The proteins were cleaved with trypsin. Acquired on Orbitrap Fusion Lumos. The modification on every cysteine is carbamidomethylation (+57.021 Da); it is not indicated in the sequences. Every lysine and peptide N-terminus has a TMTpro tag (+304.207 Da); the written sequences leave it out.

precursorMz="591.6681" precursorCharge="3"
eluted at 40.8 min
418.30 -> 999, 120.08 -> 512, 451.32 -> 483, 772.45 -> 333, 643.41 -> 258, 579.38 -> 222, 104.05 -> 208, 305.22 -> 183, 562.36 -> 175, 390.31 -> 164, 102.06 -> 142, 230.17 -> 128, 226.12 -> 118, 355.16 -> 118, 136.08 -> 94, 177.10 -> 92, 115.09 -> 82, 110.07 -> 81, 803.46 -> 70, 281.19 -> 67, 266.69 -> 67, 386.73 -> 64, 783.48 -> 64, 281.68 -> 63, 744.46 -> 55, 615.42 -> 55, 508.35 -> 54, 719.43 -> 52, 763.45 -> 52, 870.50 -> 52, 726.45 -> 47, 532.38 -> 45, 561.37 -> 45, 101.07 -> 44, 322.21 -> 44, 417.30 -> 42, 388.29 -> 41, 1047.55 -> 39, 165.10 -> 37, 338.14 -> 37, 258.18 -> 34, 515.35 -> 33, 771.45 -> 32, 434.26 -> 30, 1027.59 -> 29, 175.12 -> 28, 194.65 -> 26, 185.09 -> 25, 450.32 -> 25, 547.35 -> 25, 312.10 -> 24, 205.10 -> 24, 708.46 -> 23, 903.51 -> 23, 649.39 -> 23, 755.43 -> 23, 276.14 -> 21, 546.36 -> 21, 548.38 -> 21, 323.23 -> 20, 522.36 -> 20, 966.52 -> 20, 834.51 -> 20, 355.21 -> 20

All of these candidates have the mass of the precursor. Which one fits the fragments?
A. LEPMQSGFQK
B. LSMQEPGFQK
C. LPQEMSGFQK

C. b and y ions matched: 8 for A, 6 for B and 10 for C.

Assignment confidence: secure, 99%
Annotation:
imm Q	101.07
imm E	102.06
imm M	104.05
imm F	120.08
internal GF-CO	177.10
internal GF	205.10
internal PQ	226.12
internal FQ	276.14
y2-NH3++	281.68
intact tag	305.22
internal PQE	355.16
y3-NH3++	355.21
a1	390.31
b1	418.30
y1	451.32
b2	515.35
y2-H2O	561.37
y2-NH3	562.36
y2	579.38
a3	615.42
b3	643.41
y3	726.45
a4	744.46
b4-NH3	755.43
b4	772.45
y4	783.48
y5	870.50
b7	1047.55